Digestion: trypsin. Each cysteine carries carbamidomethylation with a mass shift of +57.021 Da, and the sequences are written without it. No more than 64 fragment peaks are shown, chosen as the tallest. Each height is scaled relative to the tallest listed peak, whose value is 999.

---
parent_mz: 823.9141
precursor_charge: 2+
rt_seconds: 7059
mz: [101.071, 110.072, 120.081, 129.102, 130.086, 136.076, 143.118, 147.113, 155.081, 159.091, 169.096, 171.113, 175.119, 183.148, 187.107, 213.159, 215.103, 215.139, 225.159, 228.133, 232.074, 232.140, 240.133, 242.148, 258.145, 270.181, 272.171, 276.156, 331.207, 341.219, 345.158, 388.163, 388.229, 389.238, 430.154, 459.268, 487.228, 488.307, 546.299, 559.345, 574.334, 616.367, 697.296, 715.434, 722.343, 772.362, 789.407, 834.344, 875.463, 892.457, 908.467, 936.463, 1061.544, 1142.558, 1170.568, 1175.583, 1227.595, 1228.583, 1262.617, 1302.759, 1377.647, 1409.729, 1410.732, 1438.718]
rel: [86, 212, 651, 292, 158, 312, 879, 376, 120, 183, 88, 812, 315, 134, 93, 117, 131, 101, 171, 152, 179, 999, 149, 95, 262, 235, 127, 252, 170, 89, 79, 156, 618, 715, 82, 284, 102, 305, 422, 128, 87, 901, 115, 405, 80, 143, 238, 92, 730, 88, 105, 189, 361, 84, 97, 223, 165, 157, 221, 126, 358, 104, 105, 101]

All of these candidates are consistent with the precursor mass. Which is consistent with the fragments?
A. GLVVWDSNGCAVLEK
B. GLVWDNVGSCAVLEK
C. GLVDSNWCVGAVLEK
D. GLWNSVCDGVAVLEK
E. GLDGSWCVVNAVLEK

C, peptide GLVDSNWCVGAVLEK. Count of matched b and y ions: 8 for A, 8 for B, 15 for C, 7 for D and 6 for E.

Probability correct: 99%
Annotation:
616.367 → y6
143.118 → a2
171.113 → b2
875.463 → y8
389.238 → y3
715.434 → y7
147.113 → y1
1061.544 → y9
1377.647 → y12
488.307 → y4
129.102 → y1-H2O
258.145 → y2-H2O
276.156 → y2
270.181 → b3
1175.583 → y10
1262.617 → y11
159.091 → immonium W
130.086 → y1-NH3
388.163 → int(SNW)
228.133 → int(VGA)
772.362 → b7
215.103 → int(VD)
559.345 → y5
213.159 → int(LV)
187.107 → int(VD-CO)
341.219 → int(GAVL)